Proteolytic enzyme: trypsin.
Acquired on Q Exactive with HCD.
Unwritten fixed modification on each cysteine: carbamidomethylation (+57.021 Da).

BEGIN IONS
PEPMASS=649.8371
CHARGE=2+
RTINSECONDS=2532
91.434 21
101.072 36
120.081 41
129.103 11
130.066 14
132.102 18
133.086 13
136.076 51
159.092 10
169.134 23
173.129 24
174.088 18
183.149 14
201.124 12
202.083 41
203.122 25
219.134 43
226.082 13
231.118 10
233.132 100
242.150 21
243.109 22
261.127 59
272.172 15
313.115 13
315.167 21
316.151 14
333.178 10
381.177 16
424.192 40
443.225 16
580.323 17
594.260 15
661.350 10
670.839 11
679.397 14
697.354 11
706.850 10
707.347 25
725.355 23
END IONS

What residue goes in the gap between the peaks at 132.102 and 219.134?
Between the peaks lies a gap of 87.032, matching serine (S), for which the residue mass is 87.032.

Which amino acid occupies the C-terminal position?
The residue is leucine or isoleucine (L/I).

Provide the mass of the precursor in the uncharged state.
From (m/z − 1.00728) × 2 we get 1297.660 Da.

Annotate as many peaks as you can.
* 132.102 = y1 +I
* 219.134 = y2 +S
* 333.178 = y3 +N
* 261.127 = b2 +M(ox)I
* 424.192 = b3 +Y
* 725.355 = b6 +STL
* 201.124 = y2-18
* 315.167 = y3-18
* 316.151 = y3-17
* 443.225 = y4-18
* 594.260 = b5-18
* 707.347 = b6-18
* 233.132 = a2
* 174.088 = int NS-28
* 202.083 = int NS
* 242.150 = int LQ
* 243.109 = int QN
* 101.072 = imm Q
* 136.076 = imm Y

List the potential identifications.
1. M(ox)IYSTLLQNSI, probability 99%

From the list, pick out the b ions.
b2, b3 and b6.

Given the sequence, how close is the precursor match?
By calculation the m/z is 649.8367, which means an error of +0.7 ppm.

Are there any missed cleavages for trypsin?
There are none.

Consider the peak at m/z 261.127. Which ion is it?
It is b2 at m/z 261.127: the first 2 residues (MI), charge 1+.